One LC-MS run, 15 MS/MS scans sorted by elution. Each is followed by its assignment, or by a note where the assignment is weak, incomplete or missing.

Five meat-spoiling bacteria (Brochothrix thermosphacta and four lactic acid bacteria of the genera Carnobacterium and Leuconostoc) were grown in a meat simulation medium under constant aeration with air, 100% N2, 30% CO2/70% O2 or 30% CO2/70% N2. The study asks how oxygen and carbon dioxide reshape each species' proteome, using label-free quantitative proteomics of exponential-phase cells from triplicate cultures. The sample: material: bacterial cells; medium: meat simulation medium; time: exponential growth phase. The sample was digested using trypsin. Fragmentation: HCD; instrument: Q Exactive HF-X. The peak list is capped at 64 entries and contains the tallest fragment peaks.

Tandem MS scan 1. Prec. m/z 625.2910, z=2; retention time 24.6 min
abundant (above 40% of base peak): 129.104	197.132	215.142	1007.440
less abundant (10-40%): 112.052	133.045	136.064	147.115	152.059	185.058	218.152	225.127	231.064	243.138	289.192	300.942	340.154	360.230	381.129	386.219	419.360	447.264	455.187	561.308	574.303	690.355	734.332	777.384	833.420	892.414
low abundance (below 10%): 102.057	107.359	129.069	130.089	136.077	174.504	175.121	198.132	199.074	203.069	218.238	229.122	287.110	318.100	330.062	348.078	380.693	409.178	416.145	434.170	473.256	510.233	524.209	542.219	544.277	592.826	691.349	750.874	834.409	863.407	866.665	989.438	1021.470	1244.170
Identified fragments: 147.115 (y(1) +K), 218.152 (y(2) +A), 289.192 (y(3) +A), 360.230 (y(4) +A), 447.264 (y(5) +S), 561.308 (y(6) +N), 690.355 (y(7) +E), 777.384 (y(8) +S), 892.414 (y(9) +D), 1007.440 (y(10) +D), 243.138 (b(2) +EL), 129.104 (y(1)-H2O), 130.089 (y(1)-NH3), 544.277 (y(6)-NH3), 989.438 (y(10)-H2O), 225.127 (b(2)-H2O), 340.154 (b(3)-H2O), 455.187 (b(4)-H2O), 542.219 (b(5)-H2O), 102.057 (a(1)), 215.142 (a(2)), 185.058 (internal-DS-H2O), 203.069 (internal-DS), 229.122 (internal-LD), 231.064 (internal-DD), 318.100 (internal-DDS)
Assignment: ELDDSENSAAAK - 99%
Modified residues: none
Theoretical neutral mass: 1248.5470 Da
Bond coverage: 10 of 11
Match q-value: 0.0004
Measured neutral mass: 1248.567 Da

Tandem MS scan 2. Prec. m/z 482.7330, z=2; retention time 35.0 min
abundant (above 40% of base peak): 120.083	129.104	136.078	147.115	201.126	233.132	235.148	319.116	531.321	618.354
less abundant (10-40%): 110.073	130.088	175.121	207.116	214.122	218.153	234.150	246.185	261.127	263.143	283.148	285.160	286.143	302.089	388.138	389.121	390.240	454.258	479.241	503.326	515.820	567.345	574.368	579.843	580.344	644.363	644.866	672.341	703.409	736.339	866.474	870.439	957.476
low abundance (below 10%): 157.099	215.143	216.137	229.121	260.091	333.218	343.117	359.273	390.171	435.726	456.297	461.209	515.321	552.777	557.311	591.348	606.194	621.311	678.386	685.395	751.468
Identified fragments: 175.121 (y(1) +R), 621.311 (y(5)), 736.339 (y(6) +D), 229.121 (b(2) +DI), 201.126 (a(2))
Assignment: DIDGLM(ox)ER - 85%
Modified residues: oxidation on M6
Theoretical neutral mass: 963.4331 Da
Bond coverage: 3 of 7
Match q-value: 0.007
Measured neutral mass: 963.451 Da

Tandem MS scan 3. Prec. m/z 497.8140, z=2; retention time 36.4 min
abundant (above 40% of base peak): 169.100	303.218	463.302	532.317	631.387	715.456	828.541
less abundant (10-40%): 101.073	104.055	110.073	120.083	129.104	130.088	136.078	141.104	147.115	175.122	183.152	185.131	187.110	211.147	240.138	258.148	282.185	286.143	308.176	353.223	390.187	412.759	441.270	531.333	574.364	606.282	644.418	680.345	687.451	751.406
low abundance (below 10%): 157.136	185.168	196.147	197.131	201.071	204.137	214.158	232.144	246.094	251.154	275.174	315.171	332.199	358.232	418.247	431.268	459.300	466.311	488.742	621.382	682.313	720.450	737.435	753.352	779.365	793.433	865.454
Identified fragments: 147.115 (y(1) +K), 275.174 (y(2) +Q), 574.364 (y(5) +SLV), 687.451 (y(6) +L), 412.759 (y(7)^2 +H), 441.270 (y(8)^2 +G), 308.176 (b(3) +LGH), 621.382 (b(6) +LSL), 720.450 (b(7) +V), 129.104 (y(1)-H2O), 130.088 (y(1)-NH3), 258.148 (y(2)-NH3), 101.073 (Q immonium), 110.073 (H immonium)
Assignment: LGHLSLVQK - 99%
Modified residues: none
Theoretical neutral mass: 993.5971 Da
Bond coverage: 7 of 8
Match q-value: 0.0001
Measured neutral mass: 993.613 Da

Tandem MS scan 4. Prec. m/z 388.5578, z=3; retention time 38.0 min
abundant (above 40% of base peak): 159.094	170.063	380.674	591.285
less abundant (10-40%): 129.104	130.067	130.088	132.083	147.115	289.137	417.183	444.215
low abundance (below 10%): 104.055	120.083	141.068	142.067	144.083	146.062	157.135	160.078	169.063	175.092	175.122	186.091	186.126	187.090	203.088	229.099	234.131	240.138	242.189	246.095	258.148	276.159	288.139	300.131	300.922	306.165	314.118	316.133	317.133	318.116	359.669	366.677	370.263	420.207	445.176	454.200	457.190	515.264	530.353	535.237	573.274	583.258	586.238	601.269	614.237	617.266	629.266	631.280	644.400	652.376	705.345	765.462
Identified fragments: 147.115 (y(1) +K), 652.376 (y(5)), 765.462 (y(6) +L), 186.091 (b(2) +AN), 300.131 (b(3) +N), 129.104 (y(1)-H2O), 130.088 (y(1)-NH3), 169.063 (b(2)-NH3)
Assignment: ANNVLDKYVK - 90%
Modified residues: none
Theoretical neutral mass: 1162.6346 Da
Bond coverage: 5 of 9
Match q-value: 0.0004
Measured neutral mass: 1162.652 Da

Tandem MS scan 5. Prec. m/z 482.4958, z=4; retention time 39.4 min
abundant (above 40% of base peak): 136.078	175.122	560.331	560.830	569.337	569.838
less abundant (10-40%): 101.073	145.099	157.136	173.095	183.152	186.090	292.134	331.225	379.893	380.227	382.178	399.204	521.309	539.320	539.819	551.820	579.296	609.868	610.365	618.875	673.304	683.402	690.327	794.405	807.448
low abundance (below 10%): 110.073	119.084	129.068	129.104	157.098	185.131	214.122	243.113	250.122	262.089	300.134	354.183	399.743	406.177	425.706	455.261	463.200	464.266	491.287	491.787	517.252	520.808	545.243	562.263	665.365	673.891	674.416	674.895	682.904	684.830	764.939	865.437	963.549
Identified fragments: 175.122 (y(1) +R), 425.706 (y(7)^2), 684.830 (y(11)^2), 185.131 (b(2) +LA), 157.136 (a(2)), 110.073 (H immonium), 136.078 (Y immonium)
Assignment: LATC(cam)LNQLYHESHQGR - 45%
Measured neutral mass: 1925.954 Da

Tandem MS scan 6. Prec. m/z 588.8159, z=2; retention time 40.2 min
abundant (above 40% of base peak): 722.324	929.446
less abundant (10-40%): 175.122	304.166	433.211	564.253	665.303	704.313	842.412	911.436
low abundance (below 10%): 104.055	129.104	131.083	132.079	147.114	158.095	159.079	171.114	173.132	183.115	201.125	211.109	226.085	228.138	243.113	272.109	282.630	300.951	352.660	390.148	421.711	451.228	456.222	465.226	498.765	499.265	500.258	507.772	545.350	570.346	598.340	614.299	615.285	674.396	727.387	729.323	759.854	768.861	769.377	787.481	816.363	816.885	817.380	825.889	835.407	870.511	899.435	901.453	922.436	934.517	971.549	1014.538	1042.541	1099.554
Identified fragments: 175.122 (y(1) +R), 545.350 (y(5)), 674.396 (y(6) +E), 787.481 (y(7) +L), 934.517 (y(8) +M(ox)), 243.113 (b(2) +NQ), 390.148 (b(3) +M(ox)), 158.095 (y(1)-NH3), 226.085 (b(2)-NH3), 104.055 (M immonium)
Assignment: NQM(ox)LESGLIR - 90%
Modified residues: oxidation on M3
Theoretical neutral mass: 1175.5969 Da
Bond coverage: 5 of 9
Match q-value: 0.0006
Measured neutral mass: 1175.617 Da
Likely co-fragmented peptide: LNDRVEDSIGTMEER, charge 3, m/z 588.62; its peaks: 228.138 (b(2)), 304.166 (y(2)), 433.211 (y(3)), 564.253 (y(4)), 598.340 (b(5)), 665.303 (y(5)), 722.324 (y(6)), 727.387 (b(6)), 835.407 (y(7)), 842.412 (b(7)), 929.446 (b(8)), 1099.554 (b(10))

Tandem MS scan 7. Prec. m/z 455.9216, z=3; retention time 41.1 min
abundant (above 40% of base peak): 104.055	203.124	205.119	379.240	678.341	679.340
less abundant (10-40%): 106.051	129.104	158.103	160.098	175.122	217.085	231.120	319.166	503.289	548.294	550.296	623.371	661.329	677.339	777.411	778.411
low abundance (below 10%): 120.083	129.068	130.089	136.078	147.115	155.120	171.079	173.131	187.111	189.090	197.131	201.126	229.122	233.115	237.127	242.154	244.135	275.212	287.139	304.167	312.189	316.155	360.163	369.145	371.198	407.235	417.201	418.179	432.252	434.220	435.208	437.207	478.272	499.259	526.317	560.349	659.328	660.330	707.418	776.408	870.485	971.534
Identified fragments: 175.122 (y(1) +R), 526.317 (y(4) +TIH), 623.371 (y(5) +P), 312.189 (y(5)^2), 242.154 (b(2) +IQ), 371.198 (b(3) +E), 499.259 (b(4) +Q), 104.055 (M immonium)
Assignment: IQEQLMPTIHR - 90%
Modified residues: none
Theoretical neutral mass: 1364.7235 Da
Bond coverage: 6 of 10
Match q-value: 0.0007
Measured neutral mass: 1364.743 Da

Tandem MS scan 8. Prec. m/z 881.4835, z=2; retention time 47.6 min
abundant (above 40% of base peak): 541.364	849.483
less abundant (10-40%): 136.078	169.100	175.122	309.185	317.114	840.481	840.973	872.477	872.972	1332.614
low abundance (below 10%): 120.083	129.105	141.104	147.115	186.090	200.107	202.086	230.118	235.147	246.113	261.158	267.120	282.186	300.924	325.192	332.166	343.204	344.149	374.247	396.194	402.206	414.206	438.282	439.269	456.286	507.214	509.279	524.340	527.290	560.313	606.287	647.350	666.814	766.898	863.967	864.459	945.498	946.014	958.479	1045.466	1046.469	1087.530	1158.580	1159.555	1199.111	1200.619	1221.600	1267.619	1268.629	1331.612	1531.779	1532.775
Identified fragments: 175.122 (y(1) +R), 541.364 (y(4) +PIR), 230.118 (b(2) +QT), 343.204 (b(3) +L), 456.286 (b(4) +L), 1221.600 (b(11)), 524.340 (y(4)-NH3), 325.192 (b(3)-H2O), 438.282 (b(4)-H2O), 849.483 (parent-CH4SO^2), 872.477 (parent-H2O^2), 872.972 (parent-NH3^2), 374.247 (internal-LLF), 120.083 (F immonium)
Assignment: QTLLFSATM(ox)PDPIRR - 90%
Modified residues: oxidation on M9
Theoretical neutral mass: 1760.9243 Da
Bond coverage: 5 of 14
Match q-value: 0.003
Measured neutral mass: 1760.952 Da

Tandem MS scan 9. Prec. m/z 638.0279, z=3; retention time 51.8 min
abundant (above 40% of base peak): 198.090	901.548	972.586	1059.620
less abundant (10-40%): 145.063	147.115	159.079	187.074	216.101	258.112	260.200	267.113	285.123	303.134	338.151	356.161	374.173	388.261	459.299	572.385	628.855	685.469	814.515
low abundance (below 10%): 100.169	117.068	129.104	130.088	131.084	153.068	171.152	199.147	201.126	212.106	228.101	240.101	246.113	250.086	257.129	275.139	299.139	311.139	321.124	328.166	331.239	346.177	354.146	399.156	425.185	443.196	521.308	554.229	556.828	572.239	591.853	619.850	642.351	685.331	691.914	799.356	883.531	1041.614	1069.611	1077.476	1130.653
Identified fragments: 147.115 (y(1) +K), 1069.611 (y(10)), 591.853 (y(11)^2 +L), 691.914 (y(13)^2 +SL), 130.088 (y(1)-NH3), 399.156 (b(4)-H2O)
Assignment: ETGELSLLATTQHAIVTK - 60%
Measured neutral mass: 1911.062 Da

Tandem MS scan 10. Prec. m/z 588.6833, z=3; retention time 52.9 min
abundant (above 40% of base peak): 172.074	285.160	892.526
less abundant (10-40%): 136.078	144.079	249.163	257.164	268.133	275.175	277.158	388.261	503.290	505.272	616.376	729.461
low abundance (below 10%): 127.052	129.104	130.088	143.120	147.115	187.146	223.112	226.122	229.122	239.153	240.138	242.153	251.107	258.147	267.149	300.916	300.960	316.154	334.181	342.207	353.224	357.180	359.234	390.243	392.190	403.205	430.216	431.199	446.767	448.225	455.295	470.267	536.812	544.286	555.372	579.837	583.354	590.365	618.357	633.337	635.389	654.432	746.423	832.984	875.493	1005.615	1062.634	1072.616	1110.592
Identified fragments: 555.372 (y(5)), 654.432 (y(6) +V), 832.984 (y(15)^2), 1110.592 (b(10)), 316.154 (a(3))
Assignment: VDEIRPLASEVGILPR - 60%
Measured neutral mass: 1763.028 Da

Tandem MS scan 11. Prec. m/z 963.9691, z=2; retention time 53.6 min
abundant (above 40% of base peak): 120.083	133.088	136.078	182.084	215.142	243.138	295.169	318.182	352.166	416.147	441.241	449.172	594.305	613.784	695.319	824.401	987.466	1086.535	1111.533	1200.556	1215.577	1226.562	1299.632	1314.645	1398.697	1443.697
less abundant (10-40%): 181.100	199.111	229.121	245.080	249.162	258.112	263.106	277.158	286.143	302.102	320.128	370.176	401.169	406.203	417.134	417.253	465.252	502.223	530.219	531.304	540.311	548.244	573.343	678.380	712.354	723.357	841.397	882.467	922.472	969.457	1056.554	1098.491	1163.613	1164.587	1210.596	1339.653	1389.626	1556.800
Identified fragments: 922.472 (y(8)), 1200.556 (y(10) +DY), 1299.632 (y(11) +V), 1398.697 (y(12) +V), 245.080 (b(2) +DE), 416.147 (b(4) +NG), 136.078 (Y immonium)
Assignment: DENGIVVDYTIEGDYPK - 90%
Modified residues: none
Theoretical neutral mass: 1925.8895 Da
Bond coverage: 6 of 16
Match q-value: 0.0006
Measured neutral mass: 1925.924 Da

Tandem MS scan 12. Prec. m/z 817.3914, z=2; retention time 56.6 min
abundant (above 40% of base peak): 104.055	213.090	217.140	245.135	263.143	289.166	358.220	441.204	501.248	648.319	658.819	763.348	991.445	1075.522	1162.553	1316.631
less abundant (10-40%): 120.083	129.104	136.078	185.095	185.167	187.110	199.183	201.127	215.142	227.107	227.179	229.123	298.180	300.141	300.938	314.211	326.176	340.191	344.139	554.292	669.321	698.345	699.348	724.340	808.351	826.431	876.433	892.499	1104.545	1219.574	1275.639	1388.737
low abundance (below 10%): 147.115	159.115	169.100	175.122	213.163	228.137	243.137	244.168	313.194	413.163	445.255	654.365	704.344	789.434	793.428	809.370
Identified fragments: 175.122 (y(1) +R), 289.166 (y(2) +N), 501.248 (y(4) +PD), 648.319 (y(5) +F), 763.348 (y(6) +D), 876.433 (y(7) +L), 1104.545 (y(9) +ID), 1219.574 (y(10) +D), 1316.631 (y(11) +P), 658.819 (y(11)^2), 724.340 (y(12)^2 +M), 187.110 (b(2) +VS), 169.100 (b(2)-H2O), 300.141 (b(3)-H2O), 159.115 (a(2)), 185.095 (internal-PD-CO), 201.127 (internal-DI-CO), 213.090 (internal-PD), 229.123 (internal-DI), 326.176 (internal-PDI), 441.204 (internal-PDID), 554.292 (internal-PDIDL), 669.321 (internal-PDIDLD), 104.055 (M immonium), 120.083 (F immonium)
Assignment: VSMPDIDLDFPDNR - 99%
Modified residues: none
Theoretical neutral mass: 1632.7454 Da
Bond coverage: 10 of 13
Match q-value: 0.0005
Measured neutral mass: 1632.768 Da

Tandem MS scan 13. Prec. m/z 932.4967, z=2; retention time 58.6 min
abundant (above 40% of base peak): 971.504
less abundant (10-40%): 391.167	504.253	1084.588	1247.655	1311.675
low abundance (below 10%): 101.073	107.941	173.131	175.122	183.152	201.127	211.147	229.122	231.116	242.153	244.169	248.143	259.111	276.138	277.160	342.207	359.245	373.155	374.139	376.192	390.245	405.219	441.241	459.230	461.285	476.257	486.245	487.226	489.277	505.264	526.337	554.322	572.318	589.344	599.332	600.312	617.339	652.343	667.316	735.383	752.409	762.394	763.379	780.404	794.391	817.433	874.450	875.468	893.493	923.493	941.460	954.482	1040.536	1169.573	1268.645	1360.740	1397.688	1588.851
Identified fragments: 175.122 (y(1) +R), 359.245 (y(3) +AL), 817.433 (y(9)), 874.450 (y(10) +G), 971.504 (y(11) +P), 1084.588 (y(12) +L), 1247.655 (y(13) +Y), 1360.740 (y(14) +I), 1588.851 (y(16) +DL), 276.138 (b(2) +QF), 391.167 (b(3) +D), 504.253 (b(4) +L), 617.339 (b(5) +I), 780.404 (b(6) +Y), 893.493 (b(7) +L), 954.482 (y(11)-NH3), 259.111 (b(2)-NH3), 373.155 (b(3)-H2O), 374.139 (b(3)-NH3), 486.245 (b(4)-H2O), 487.226 (b(4)-NH3), 599.332 (b(5)-H2O), 600.312 (b(5)-NH3), 762.394 (b(6)-H2O), 763.379 (b(6)-NH3), 101.073 (a(1)), 248.143 (a(2)), 476.257 (a(4)), 589.344 (a(5)), 752.409 (a(6)), 923.493 (parent-H2O^2), 183.152 (internal-LP-CO), 201.127 (internal-DL-CO), 211.147 (internal-LP), 229.122 (internal-DL), 277.160 (internal-IY), 342.207 (internal-DLI), 376.192 (internal-FDL), 390.245 (internal-LIY), 489.277 (internal-FDLI)
Assignment: QFDLIYLPGGGGSAEALR - 99%
Modified residues: none
Theoretical neutral mass: 1862.9527 Da
Bond coverage: 10 of 17
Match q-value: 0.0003
Measured neutral mass: 1862.979 Da
Likely co-fragmented peptide: GNPTVEVEVFTEAGGFGR, charge 2, m/z 933.47; its peaks: 794.391 (y(8)), 941.460 (y(9)), 1040.536 (y(10)), 1169.573 (y(11)), 1268.645 (y(12)), 1397.688 (y(13))

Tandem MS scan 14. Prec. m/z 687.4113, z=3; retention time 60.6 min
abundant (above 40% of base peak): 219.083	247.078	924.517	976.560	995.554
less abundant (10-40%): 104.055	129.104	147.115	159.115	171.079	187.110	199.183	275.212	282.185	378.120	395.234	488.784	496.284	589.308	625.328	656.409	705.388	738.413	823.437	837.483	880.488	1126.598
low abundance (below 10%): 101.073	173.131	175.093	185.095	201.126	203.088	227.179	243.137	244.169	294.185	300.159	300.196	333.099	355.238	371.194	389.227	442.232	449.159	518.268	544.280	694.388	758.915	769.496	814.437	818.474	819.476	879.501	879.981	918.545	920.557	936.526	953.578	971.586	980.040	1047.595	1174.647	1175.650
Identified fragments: 147.115 (y(1) +K), 879.501 (y(8)), 976.560 (y(9) +P), 488.784 (y(9)^2), 656.409 (b(6)), 769.496 (b(7) +I), 971.586 (b(9) +TT), 129.104 (y(1)-H2O), 201.126 (y(2)-NH3), 953.578 (b(9)-H2O)
Assignment: LKSDVLITTIPSFNLLSAK - 90%
Modified residues: none
Theoretical neutral mass: 2059.1929 Da
Bond coverage: 6 of 18
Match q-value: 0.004
Measured neutral mass: 2059.212 Da
Likely co-fragmented peptide: DMMASVLETTFK, charge 2, m/z 686.84; its peaks: 247.078 (b(2)), 294.185 (y(2)), 378.120 (b(3)), 395.234 (y(3)), 449.159 (b(4)), 496.284 (y(4)), 625.328 (y(5)), 738.413 (y(6)), 837.483 (y(7)), 924.517 (y(8)), 995.554 (y(9)), 1126.598 (y(10))

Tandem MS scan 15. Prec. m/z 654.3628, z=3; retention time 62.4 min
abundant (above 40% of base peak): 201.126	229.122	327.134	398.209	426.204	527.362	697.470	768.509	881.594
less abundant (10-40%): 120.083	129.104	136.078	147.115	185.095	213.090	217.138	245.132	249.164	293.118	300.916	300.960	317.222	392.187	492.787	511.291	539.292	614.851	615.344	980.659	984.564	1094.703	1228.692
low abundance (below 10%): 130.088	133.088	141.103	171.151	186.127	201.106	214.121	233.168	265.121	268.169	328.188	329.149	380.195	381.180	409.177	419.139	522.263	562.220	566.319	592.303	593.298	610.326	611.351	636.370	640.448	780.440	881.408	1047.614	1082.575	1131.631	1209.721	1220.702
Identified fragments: 147.115 (y(1) +K), 611.351 (y(5)), 984.564 (y(8) +PYL), 492.787 (y(8)^2), 1131.631 (y(9) +F), 566.319 (y(9)^2), 1228.692 (y(10) +P), 614.851 (y(10)^2), 229.122 (b(2) +DI), 328.188 (b(3) +V), 129.104 (y(1)-H2O), 130.088 (y(1)-NH3), 201.126 (a(2)), 380.195 (internal-LHE), 392.187 (internal-VEY), 120.083 (F immonium), 136.078 (Y immonium)
Assignment: DIVEYIPFPYLHEVVK - 90%
Modified residues: none
Theoretical neutral mass: 1960.0346 Da
Bond coverage: 7 of 15
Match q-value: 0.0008
Measured neutral mass: 1960.067 Da